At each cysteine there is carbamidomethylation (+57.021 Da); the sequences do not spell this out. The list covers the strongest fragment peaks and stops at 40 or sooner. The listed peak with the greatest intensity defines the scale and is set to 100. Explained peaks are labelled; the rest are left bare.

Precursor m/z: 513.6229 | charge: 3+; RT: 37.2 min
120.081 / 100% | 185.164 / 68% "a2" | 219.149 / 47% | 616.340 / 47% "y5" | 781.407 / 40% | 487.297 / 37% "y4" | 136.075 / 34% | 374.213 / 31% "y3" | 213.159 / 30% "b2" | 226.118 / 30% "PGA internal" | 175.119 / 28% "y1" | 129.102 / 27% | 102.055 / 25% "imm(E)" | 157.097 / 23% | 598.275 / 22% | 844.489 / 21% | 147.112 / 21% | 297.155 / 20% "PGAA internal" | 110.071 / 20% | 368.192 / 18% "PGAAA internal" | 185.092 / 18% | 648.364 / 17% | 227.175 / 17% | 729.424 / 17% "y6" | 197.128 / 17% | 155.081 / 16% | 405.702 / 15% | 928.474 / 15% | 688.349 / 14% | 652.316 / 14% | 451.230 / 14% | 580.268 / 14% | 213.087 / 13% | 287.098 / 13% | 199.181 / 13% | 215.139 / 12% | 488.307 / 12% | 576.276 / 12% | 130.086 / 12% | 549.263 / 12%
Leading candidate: IVPGAAATEIELAQR
Posterior probability: 0.90
Next best: none
Calculated monoisotopic mass: 1537.8464 Da
Precursor error: +0.3 ppm
Explained intensity: 36%
Protein match: T-complex protein 1 subunit theta (CCT8, Q94K05)
Residues: 411-425
Order not fixed by the main ion series: I1-V2, P3-E9, A13-Q14

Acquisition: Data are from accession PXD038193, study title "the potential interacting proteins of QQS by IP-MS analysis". Derived from Arabidopsis thaliana. The protein sample was treated with trypsin for digestion. Precursors were fragmented using HCD; instrument: LTQ.